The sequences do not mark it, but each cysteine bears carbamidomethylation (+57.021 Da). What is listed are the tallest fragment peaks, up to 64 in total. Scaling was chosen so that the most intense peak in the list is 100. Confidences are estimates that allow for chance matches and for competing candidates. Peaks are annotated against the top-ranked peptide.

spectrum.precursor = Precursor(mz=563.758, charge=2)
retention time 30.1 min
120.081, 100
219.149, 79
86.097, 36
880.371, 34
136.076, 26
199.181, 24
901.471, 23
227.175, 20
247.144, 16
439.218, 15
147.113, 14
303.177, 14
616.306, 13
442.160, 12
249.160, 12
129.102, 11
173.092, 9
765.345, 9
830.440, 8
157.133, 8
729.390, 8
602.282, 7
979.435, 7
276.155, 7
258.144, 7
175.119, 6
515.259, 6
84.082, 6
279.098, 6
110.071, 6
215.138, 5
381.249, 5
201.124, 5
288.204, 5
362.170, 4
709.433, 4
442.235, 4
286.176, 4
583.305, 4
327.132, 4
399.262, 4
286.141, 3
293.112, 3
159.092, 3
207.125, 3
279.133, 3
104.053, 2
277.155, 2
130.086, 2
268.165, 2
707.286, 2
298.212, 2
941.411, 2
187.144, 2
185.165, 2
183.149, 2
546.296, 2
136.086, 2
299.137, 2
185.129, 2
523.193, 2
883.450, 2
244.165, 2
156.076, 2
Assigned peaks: 147.11: y1; 276.16: y2; 439.22: y3; 602.28: y4; 765.35: y5; 880.37: y6; 979.44: y7; 247.14: b2; 362.17: b3; 129.10: y1-H2O; 130.09: y1-NH3; 258.14: y2-H2O; 219.15: a2; 279.10: internal-DY; 293.11: internal-YE; 299.14: internal-YY-CO; 327.13: internal-YY; 442.16: internal-DYY; 84.08: imm. K-NH3; 120.08: imm. F; 136.08: imm. Y
Matches:
1) FVDYYYEK: almost certain, 99%
Modifications: none
Molecular formula: C56H71N9O16
Matched intensity: 57%
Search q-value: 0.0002
Source protein: glutathione transferase (PSYICH_LOCUS2008, A0A9P0G7A7)
Position in protein: 106-113
Likely also present: ILATITPDQR [z=2] - 175.12: y1; 227.18: b2; 298.21: b3; 303.18: y2; 399.26: b4; 515.26: y4; 616.31: y5; 729.39: y6; 830.44: y7; 901.47: y8

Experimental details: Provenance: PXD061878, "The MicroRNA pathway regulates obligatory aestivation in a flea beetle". The sample is from Psylliodes chrysocephalus. Sample conditions: material: whole body, adult females (pool of 4). The peptides come from proteins digested with trypsin. The mass spectrometer used was Q Exactive, with HCD as the fragmentation method.